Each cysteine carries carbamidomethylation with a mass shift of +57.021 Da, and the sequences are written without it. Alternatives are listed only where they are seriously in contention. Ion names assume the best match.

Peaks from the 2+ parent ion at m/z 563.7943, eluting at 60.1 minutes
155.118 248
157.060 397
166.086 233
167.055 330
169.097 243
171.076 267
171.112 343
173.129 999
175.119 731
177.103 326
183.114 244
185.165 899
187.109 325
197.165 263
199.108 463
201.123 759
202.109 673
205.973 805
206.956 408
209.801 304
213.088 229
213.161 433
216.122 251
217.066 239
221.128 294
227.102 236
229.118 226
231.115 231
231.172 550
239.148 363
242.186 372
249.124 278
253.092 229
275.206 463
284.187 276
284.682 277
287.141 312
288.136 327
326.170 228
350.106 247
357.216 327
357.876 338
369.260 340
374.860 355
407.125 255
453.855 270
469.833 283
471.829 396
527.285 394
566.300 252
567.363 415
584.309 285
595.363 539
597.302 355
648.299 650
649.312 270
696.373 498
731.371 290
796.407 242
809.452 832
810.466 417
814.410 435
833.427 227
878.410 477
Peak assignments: y2 +VL = 231.172, b2 +KL = 242.186, b3 +D = 357.216, b6 +SM(ox)G = 648.299, y2-H2O = 213.161, b5-CH4SO = 527.285, b5-H2O++ = 287.141, b7-CH4SO = 731.371, b8-H2O = 878.410
Interpretation: KLDSM(ox)GFTVL
Confidence in the match: unlikely, 30%

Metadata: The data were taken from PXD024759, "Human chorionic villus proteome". Sampled organism(s): Homo sapiens. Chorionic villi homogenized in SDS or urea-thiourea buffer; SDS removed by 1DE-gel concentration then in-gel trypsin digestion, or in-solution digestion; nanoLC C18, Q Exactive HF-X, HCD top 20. Experimental condition: material: chorionic villus. The enzyme used for digestion was trypsin.